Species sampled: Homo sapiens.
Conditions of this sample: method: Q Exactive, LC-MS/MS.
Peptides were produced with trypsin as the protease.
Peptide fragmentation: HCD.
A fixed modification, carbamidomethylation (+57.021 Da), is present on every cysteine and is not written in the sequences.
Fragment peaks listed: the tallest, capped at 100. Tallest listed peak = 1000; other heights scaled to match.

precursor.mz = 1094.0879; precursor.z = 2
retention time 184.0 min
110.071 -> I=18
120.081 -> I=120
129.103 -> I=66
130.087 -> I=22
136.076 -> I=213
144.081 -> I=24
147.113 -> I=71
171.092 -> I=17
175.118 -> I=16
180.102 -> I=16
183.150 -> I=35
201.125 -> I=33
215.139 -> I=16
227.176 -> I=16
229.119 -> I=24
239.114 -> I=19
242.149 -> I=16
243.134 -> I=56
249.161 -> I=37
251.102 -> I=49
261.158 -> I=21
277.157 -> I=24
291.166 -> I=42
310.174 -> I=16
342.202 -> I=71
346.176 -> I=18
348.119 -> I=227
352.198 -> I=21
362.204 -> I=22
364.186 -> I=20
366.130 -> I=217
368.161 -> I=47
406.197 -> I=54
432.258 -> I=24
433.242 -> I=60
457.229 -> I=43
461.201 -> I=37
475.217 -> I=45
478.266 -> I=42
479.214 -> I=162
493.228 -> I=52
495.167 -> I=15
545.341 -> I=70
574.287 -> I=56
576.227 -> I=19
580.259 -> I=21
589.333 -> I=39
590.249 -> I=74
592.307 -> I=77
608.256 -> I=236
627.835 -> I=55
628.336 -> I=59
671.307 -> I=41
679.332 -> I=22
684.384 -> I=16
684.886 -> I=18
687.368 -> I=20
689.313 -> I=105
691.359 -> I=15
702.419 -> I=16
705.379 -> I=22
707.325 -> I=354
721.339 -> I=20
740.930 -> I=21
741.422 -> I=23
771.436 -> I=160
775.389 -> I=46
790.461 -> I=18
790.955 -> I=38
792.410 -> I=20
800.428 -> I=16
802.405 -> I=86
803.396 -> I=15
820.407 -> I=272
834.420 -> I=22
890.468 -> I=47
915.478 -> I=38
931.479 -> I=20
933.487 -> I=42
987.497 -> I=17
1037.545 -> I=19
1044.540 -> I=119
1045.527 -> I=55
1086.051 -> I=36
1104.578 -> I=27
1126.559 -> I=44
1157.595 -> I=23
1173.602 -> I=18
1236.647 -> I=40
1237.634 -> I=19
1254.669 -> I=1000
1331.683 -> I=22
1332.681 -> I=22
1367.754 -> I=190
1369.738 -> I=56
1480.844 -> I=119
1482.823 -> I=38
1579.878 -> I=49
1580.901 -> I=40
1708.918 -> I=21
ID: DSYIEVLLPLGSEPELREK
Match confidence: firm
Molecular formula: C98H159N23O33 | Monoisotopic mass: 2186.1471 Da | Source protein: Acyl-coenzyme A thioesterase 9, mitochondrial (ACOT9, Q9Y305) | Organism: Homo sapiens | Observed mass: 2186.161 Da
Fragment ions: 147.113 -> y1 | 432.258 -> y3 | 545.341 -> y4 | 771.436 -> y6 | 987.497 -> y8 | 1044.540 -> y9 | 1157.595 -> y10 | 1254.669 -> y11 | 627.835 -> y11^2 | 1367.754 -> y12 | 684.384 -> y12^2 | 1480.844 -> y13 | 740.930 -> y13^2 | 1579.878 -> y14 | 790.461 -> y14^2 | 1708.918 -> y15 | 366.130 -> b3 | 479.214 -> b4 | 608.256 -> b5 | 707.325 -> b6 | 820.407 -> b7 | 933.487 -> b8 | 129.103 -> y1-H2O | 130.087 -> y1-NH3 | 1236.647 -> y11-H2O | 1237.634 -> y11-NH3 | 348.119 -> b3-H2O | 461.201 -> b4-H2O | 590.249 -> b5-H2O | 689.313 -> b6-H2O | 802.405 -> b7-H2O | 915.478 -> b8-H2O | 580.259 -> a5 | 679.332 -> a6 | 792.410 -> a7 | 201.125 -> internal-EV-CO | 215.139 -> internal-IE-CO | 227.176 -> internal-LL | 229.119 -> internal-EV | 243.134 -> internal-IE | 249.161 -> internal-YI-CO | 251.102 -> internal-SY | 277.157 -> internal-YI | 342.202 -> internal-IEV | 346.176 -> internal-SYI-H2O | 364.186 -> internal-SYI | 406.197 -> internal-YIE | 493.228 -> internal-SYIE | 136.076 -> imm Y | 628.336 -> y11^2 iso1 | 684.886 -> y12^2 iso1